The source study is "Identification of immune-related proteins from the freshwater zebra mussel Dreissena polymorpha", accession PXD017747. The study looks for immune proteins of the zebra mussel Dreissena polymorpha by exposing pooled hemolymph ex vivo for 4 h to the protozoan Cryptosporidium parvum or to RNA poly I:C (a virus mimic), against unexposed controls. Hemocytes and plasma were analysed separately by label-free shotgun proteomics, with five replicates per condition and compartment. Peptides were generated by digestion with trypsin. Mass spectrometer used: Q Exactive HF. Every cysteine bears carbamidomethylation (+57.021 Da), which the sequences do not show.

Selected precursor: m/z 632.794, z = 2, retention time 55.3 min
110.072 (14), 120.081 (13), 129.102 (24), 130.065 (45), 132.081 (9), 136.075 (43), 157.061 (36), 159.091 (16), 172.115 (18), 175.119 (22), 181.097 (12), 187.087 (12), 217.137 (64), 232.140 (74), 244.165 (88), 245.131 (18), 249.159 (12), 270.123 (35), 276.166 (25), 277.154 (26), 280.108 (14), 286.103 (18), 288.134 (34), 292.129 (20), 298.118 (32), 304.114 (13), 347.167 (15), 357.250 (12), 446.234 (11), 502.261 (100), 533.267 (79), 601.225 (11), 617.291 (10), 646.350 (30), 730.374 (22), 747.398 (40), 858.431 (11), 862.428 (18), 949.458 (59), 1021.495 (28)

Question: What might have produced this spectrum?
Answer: EWSDTISVDGR
Confidence: confident

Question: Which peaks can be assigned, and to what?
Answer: {"y5": 533.267, "y2": 232.140, "y9": 949.458, "y7": 747.398, "a2": 288.134, "b2-18": 298.118, "y6": 646.350, "y1": 175.119, "y7-17": 730.374, "int. SDT-18": 286.103, "y8": 862.428, "immonium W": 159.091, "y3": 347.167, "int. SDT": 304.114, "b5-18": 601.225, "y4": 446.234}

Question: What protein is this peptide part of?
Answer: Uncharacterized protein (DPMN_105039, A0A9D4K225), residues 55 to 65.

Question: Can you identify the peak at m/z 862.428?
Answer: The annotation at m/z 862.428 is y8, which stands for the last 8 residues (DTISVDGR), charge 1+.